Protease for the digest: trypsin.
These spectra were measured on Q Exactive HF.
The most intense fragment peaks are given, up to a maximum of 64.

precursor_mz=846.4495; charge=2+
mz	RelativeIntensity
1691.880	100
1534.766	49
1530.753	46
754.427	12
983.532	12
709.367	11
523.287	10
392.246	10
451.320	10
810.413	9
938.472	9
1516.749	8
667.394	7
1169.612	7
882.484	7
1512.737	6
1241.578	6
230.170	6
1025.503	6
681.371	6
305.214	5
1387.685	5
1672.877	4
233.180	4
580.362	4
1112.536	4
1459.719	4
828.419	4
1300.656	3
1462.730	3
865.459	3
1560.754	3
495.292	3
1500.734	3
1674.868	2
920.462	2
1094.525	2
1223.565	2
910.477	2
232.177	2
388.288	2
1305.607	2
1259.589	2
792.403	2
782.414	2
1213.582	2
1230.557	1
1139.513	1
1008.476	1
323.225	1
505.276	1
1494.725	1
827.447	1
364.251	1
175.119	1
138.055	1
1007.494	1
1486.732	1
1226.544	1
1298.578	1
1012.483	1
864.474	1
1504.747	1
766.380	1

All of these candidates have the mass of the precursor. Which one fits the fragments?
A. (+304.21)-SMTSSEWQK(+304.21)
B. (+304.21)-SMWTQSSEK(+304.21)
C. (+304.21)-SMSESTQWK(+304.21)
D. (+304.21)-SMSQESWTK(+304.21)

B fits best.

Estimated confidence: 99%
Fragment ions: 305.214 cleaved tag; 364.251 a1; 392.246 b1; 451.320 y1; 495.292 a2; 505.276 b2-H2O; 523.287 b2; 580.362 y2; 667.394 y3; 681.371 a3; 709.367 b3; 754.427 y4; 782.414 a4; 792.403 b4-H2O; 810.413 b4; 864.474 y5-H2O; 865.459 y5-NH3; 882.484 y5; 910.477 a5; 920.462 b5-H2O; 938.472 b5; 983.532 y6; 1007.494 b6-H2O; 1008.476 b6-NH3; 1025.503 b6; 1094.525 b7-H2O; 1112.536 b7; 1169.612 y7; 1213.582 a8; 1223.565 b8-H2O; 1241.578 b8; 1300.656 y8; 1691.880 precursor